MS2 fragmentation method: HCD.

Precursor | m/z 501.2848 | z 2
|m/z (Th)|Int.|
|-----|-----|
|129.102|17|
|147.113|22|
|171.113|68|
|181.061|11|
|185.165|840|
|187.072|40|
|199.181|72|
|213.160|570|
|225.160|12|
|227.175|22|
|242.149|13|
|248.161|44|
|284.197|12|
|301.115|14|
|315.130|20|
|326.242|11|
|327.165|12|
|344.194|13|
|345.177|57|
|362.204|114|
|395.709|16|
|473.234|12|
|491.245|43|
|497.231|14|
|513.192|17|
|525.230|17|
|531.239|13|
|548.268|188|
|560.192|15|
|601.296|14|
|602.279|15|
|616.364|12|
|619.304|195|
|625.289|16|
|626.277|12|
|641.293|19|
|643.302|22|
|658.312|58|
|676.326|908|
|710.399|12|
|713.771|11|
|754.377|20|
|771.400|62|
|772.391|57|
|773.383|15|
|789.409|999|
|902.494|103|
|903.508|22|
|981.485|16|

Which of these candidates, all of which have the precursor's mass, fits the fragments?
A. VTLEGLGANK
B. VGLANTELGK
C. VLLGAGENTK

Best fit: C
Matched fragment ions of the b and y series: 2 for A, 2 for B and 11 for C.

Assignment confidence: 99%
Labelled peaks:
| m/z | ion |
|---|---|
| 129.102 | y(1)-H2O |
| 147.113 | y(1) |
| 171.113 | LG internal |
| 185.165 | a(2) |
| 187.072 | GE internal |
| 199.181 | LL-CO internal |
| 213.160 | b(2) |
| 227.175 | LL internal |
| 242.149 | LGA internal |
| 248.161 | y(2) |
| 284.197 | LLG internal |
| 301.115 | GEN internal |
| 315.130 | GAGE internal |
| 326.242 | b(3) |
| 344.194 | y(3)-H2O |
| 345.177 | y(3)-NH3 |
| 362.204 | y(3) |
| 473.234 | y(4)-H2O |
| 491.245 | y(4) |
| 531.239 | y(5)-NH3 |
| 548.268 | y(5) |
| 601.296 | y(6)-H2O |
| 602.279 | y(6)-NH3 |
| 619.304 | y(6) |
| 658.312 | y(7)-H2O |
| 676.326 | y(7) |
| 771.400 | y(8)-H2O |
| 772.391 | y(8)-NH3 |
| 789.409 | y(8) |
| 902.494 | y(9) |